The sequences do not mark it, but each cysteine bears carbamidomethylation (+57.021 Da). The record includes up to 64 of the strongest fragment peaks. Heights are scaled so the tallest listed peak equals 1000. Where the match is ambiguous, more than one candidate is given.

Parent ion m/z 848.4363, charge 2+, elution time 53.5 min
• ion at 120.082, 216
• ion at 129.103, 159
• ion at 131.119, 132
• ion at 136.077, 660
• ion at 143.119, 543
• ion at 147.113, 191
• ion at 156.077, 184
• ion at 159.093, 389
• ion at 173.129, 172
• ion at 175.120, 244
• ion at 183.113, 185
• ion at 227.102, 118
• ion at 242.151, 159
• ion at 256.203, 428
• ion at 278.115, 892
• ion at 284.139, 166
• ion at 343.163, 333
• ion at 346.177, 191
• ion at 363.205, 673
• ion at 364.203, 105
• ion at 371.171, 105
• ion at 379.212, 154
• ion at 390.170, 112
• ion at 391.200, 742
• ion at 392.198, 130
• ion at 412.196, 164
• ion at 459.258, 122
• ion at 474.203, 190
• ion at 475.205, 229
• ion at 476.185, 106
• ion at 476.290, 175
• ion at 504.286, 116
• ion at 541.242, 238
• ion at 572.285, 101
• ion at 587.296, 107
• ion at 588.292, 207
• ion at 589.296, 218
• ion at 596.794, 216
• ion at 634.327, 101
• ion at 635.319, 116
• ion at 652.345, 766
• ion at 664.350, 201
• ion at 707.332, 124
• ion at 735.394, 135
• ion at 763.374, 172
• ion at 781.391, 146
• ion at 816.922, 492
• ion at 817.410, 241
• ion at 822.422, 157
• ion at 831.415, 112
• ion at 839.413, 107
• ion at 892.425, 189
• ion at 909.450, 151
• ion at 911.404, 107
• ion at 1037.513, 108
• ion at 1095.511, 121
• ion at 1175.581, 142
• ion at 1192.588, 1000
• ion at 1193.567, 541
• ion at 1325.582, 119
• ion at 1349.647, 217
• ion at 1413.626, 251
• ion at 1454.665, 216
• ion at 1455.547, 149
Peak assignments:
m/z 156.077: y1
m/z 371.171: y3
m/z 652.345: y6
m/z 781.391: y7
m/z 909.450: y8
m/z 1192.588: y10
m/z 596.794: y10 2+
m/z 278.115: b3
m/z 391.200: b4
m/z 504.286: b5
m/z 634.327: y6-H2O
m/z 635.319: y6-NH3
m/z 763.374: y7-H2O
m/z 892.425: y8-NH3
m/z 363.205: a4
m/z 476.290: a5
m/z 541.242: internal-PWQE
m/z 136.077: Y immonium
m/z 159.093: W immonium
Leading candidate: GGYILPWQEPALNTH - 0.99
PTMs: none | Chemical formula: C79H114N20O22 | Precursor mass error: +9.7 ppm | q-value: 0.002 | Protein match: Maltase-glucoamylase (MGAM, O43451) | Organism: Homo sapiens | Precursor neutral mass: 1694.858 Da | Cleavage: one end was not made by the enzyme | Order taken from the database: G1-Y3, P6-W7, P10-L12, N13-T14

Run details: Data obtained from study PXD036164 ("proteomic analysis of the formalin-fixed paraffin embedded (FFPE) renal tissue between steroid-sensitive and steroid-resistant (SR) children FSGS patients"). The analysed material came from Homo sapiens. Sample conditions: material: kidney biopsy, formalin-fixed paraffin-embedded; clinical group: focal segmental glomerulosclerosis (children). Digestion: trypsin. The instrument in this experiment was Q Exactive HF; ions were fragmented by HCD.